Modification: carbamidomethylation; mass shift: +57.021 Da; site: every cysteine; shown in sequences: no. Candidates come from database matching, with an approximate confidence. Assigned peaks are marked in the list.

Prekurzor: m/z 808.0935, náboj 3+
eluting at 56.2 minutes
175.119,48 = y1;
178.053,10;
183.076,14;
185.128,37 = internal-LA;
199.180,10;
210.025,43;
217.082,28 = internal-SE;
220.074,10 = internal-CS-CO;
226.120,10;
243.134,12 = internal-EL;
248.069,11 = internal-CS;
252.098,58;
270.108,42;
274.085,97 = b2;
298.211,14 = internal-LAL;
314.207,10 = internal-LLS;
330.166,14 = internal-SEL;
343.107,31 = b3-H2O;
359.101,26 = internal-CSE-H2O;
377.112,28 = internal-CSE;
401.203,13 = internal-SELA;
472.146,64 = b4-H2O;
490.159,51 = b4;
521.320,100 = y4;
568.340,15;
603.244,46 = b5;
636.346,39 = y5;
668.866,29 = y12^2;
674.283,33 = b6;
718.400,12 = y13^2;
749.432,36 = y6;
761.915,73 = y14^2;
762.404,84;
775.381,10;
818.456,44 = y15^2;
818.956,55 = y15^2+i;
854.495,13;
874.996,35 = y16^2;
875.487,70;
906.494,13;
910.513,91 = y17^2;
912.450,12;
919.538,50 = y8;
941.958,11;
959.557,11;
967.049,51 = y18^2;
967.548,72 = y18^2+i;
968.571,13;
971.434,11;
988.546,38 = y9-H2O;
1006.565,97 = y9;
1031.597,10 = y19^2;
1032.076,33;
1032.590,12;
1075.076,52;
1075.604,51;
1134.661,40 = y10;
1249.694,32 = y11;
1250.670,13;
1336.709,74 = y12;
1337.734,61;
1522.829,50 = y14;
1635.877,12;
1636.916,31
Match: [+42.0106]-ACSELALLSVSDKSGLLDFAKR
Posterior probability: 99%
Modified residues: acetylation on the N-terminus; Chemical formula: C105H176N28O35S; Monoisotopic mass: 2421.2574 Da; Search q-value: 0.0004; Neutral mass: 2421.259 Da

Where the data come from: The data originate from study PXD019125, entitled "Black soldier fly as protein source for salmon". The biological material was derived from Salmo salar. Experimental condition: material: skin mucus; time: 7 weeks of feeding. Peptides were generated by digestion with trypsin. The spectra come from Q Exactive, and fragmentation was by HCD.